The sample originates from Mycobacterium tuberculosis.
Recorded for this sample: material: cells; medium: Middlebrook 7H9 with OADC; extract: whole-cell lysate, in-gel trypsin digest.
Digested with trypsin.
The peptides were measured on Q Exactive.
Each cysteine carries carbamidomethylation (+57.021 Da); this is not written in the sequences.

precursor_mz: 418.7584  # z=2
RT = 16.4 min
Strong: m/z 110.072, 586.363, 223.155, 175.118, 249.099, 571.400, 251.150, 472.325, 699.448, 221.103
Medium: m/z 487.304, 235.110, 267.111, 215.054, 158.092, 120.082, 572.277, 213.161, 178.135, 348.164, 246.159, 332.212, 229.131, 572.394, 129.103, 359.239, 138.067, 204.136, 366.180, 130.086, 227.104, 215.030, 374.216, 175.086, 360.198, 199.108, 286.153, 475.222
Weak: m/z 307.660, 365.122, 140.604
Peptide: HLVLAGAR
Est. probability: 99%
Modified residues: none | Precursor error: -0.7 ppm | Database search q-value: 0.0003 | Order taken from the database: A5-G6
Peak labels: [(175.118, "y1"), (246.159, "y2"), (374.216, "y4"), (487.304, "y5"), (586.363, "y6"), (699.448, "y7"), (251.150, "b2"), (158.092, "y1-NH3"), (229.131, "y2-NH3"), (286.153, "y3-NH3"), (332.212, "b3-H2O"), (223.155, "a2"), (213.161, "int LV"), (110.072, "Imm-H")]